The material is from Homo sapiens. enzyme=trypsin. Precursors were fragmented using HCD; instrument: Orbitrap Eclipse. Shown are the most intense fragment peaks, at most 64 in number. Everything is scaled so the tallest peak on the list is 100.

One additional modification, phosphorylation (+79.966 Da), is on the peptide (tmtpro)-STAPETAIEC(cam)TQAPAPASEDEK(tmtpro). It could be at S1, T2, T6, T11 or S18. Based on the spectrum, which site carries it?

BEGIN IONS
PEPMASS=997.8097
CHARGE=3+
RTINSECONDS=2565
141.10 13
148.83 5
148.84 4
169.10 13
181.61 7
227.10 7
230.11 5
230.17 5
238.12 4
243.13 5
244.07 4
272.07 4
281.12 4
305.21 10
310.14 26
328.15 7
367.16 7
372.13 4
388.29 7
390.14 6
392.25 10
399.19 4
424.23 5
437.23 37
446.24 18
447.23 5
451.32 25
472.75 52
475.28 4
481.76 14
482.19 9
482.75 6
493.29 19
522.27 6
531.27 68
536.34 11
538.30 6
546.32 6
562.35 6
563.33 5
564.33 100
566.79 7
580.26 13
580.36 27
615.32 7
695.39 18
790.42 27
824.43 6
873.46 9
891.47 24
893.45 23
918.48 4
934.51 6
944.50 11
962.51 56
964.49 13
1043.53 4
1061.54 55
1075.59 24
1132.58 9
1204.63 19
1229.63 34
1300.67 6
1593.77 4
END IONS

Supporting ion data: y7^2 at 580.26 and b12 at 1593.77. Fit: S18, not T11. ion(s): b6 at 891.47, b7 at 962.51 and b8 at 1075.59 | fits: S18 | does not fit: T6. Putting the modification on S18 matches b3 at 564.33, b5 at 790.42 and b7 at 962.51; putting it on T2 does not. (tmtpro)-STAPETAIEC(cam)TQAPAPAS(ph)EDEK(tmtpro), modified at S18.

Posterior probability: 99%
Ion assignments:
451.32  y1
580.36  y2
695.39  y3
824.43  y4
580.26  y7^2
392.25  b1
493.29  b2
564.33  b3
790.42  b5
891.47  b6
962.51  b7
1075.59  b8
1204.63  b9
1593.77  b12
562.35  y2-H2O
893.45  y5-H3PO4
447.23  y5-H3PO4^2
964.49  y6-H3PO4
482.75  y6-H3PO4^2
1061.54  y7-H3PO4
531.27  y7-H3PO4^2
1132.58  y8-H3PO4
566.79  y8-H3PO4^2
1229.63  y9-H3PO4
615.32  y9-H3PO4^2
1300.67  y10-H3PO4
475.28  b2-H2O
546.32  b3-H2O
873.46  b6-H2O
944.50  b7-H2O
536.34  a3
934.51  a7
141.10  int(AP-CO)
169.10  int(AP)
227.10  int(PE)
230.11  int(TQ)
243.13  int(IE)
310.14  int(PET-H2O)
328.15  int(PET)
372.13  int(C(cam)TQ-H2O)
390.14  int(C(cam)TQ)
399.19  int(TAPE)
305.21  cleaved tag